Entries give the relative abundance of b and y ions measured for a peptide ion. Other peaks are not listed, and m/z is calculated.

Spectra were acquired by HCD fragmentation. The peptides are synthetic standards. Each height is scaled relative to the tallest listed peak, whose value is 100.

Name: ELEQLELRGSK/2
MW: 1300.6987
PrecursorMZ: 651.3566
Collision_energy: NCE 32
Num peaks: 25
147.113 14 y1
234.145 6 y2
243.134 52 b2
280.679 1 y5^2
291.166 16 y3
345.201 1 y6^2
372.177 16 b3
401.743 4 y7^2
447.267 23 y4
465.772 20 y8^2
500.235 12 b4
530.293 52 y9^2
560.352 58 y5
586.835 25 y10^2
613.319 7 b5
689.394 97 y6
742.362 3 b6
802.478 100 y7
855.446 1 b7
930.537 68 y8
1011.547 6 b8
1059.579 66 y9
1068.568 3 b9
1155.600 9 b10
1172.663 2 y10

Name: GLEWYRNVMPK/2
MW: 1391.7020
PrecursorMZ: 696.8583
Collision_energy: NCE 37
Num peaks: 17
147.113 35 y1
171.113 21 b2
244.166 100 y2
300.155 5 b3
375.206 8 y3
460.225 2 b7^2
486.235 3 b4
509.759 2 b8^2
547.284 2 y8^2
744.419 3 y6
805.399 12 b6
907.482 10 y7
919.442 39 b7
1018.510 33 b8
1093.561 9 y8
1149.551 33 b9
1222.604 7 y9

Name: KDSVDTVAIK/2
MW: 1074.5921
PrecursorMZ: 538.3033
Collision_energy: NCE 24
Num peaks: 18
147.113 86 y1
244.129 23 b2
260.197 28 y2
331.161 5 b3
331.234 19 y3
408.709 10 b8^2
430.230 4 b4
430.302 6 y4
531.350 17 y5
545.257 16 b5
646.304 5 b6
646.377 16 y6
745.373 13 b7
745.445 11 y7
816.410 48 b8
832.477 37 y8
929.494 50 b9
947.504 100 y9

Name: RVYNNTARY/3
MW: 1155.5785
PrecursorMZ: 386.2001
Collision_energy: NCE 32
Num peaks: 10
182.081 18 y1
256.177 92 b2
338.182 48 y2
409.219 100 y3
419.240 64 b3
488.260 7 b8^2
510.267 27 y4
533.283 65 b4
624.310 12 y5
647.326 22 b5

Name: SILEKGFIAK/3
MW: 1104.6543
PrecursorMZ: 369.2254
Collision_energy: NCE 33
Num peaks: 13
147.113 72 y1
201.123 34 b2
218.150 80 y2
331.234 27 y3
332.213 10 y6^2
396.734 5 y7^2
453.276 21 y8^2
478.302 14 y4
535.324 94 y5
663.419 100 y6
775.435 7 b7
792.461 53 y7
905.545 3 y8

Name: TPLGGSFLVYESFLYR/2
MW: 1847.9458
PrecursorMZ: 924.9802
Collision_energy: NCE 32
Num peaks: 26
175.119 13 y1
199.108 40 b2
312.192 23 b3
338.182 8 y2
369.213 14 b4
426.235 6 b5
451.266 6 y3
513.267 10 b6
598.335 7 y4
660.335 7 b7
685.367 31 y5
773.419 8 b8
814.409 26 y6
825.930 1 y14^2
872.488 6 b9
874.456 19 y15^2
977.473 97 y7
1035.551 2 b10
1076.541 77 y8
1189.625 58 y9
1336.694 38 y10
1423.726 24 y11
1480.747 34 y12
1537.769 100 y13
1650.853 35 y14
1747.905 1 y15

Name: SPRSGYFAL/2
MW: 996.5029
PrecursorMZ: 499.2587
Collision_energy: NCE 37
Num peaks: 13
132.102 65 y1
185.092 2 b2
203.139 32 y2
243.127 1 b5^2
324.659 1 b6^2
341.193 8 b3
428.225 2 b4
485.247 11 b5
648.310 100 b6
795.378 73 b7
813.425 1 y7
866.416 20 b8
910.478 1 y8

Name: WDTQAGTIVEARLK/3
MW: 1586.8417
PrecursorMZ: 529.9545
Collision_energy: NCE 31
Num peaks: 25
147.113 14 y1
244.171 4 y4^2
260.197 5 y2
302.114 18 b2
308.692 5 y5^2
358.227 27 y6^2
403.161 6 b3
414.769 10 y7^2
416.298 6 y3
465.293 4 y8^2
487.335 37 y4
493.803 12 y9^2
529.322 54 y10^2
593.351 16 y11^2
616.378 89 y5
643.875 54 y12^2
701.388 73 y13^2
715.446 100 y6
721.375 3 b13^2
760.326 3 b7
828.530 23 y7
929.578 9 y8
986.599 20 y9
1057.636 19 y10
1185.695 2 y11